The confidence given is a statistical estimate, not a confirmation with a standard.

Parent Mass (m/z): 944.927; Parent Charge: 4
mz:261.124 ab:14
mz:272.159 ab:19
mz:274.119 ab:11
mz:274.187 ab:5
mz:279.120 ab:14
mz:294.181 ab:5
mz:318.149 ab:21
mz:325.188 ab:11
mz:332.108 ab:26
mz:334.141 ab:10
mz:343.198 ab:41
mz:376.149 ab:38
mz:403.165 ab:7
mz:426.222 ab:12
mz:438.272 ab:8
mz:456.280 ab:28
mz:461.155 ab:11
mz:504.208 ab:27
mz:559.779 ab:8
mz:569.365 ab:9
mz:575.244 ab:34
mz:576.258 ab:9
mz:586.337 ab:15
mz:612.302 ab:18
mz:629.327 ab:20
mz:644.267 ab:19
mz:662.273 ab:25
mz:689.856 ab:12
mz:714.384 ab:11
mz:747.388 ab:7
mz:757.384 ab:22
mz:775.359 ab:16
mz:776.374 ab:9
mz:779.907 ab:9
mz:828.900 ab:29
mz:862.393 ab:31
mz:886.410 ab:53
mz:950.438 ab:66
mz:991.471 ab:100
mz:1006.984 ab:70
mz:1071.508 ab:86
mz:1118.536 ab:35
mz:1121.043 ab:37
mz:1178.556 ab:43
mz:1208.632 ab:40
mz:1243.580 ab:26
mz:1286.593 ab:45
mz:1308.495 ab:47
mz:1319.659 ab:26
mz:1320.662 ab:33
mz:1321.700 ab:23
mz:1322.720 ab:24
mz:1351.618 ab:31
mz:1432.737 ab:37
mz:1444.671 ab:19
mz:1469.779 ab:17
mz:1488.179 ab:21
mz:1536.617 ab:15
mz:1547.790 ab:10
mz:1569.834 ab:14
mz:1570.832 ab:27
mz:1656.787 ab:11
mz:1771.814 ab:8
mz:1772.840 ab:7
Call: DLPYDQASWESEDVEIQDYDLFKQSYWNHR
Confidence in the match: 0.90
Alternatives: -
Modifications: none; Calculated monoisotopic mass: 3775.6703 Da; Matched intensity: 46%; Bond coverage: 14 of 29; Species: Mus musculus; Observed mass: 3775.679 Da; Order not fixed by the main ion series: D1-E10, S11-E12, Y19-D20, L21-F22, K23-Q24, N28-R30
Annotation:
* 426.222 = y3
* 612.302 = y4
* 775.359 = y5
* 862.393 = y6
* 1118.536 = y8
* 559.779 = y8 2+
* 689.856 = y10 2+
* 1656.787 = y12
* 828.900 = y12 2+
* 1771.814 = y13
* 886.410 = y13 2+
* 950.438 = y14 2+
* 1006.984 = y15 2+
* 1071.508 = y16 2+
* 1121.043 = y17 2+
* 1178.556 = y18 2+
* 1286.593 = y20 2+
* 1536.617 = b13
* 332.108 = SED internal
* 376.149 = PYD internal
* 461.155 = ESED internal
* 504.208 = PYDQ internal
* 575.244 = PYDQA internal

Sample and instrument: Sample species: Mus musculus. Protease: trypsin. The instrument in this experiment was Q Exactive HF-X; ions were fragmented by HCD.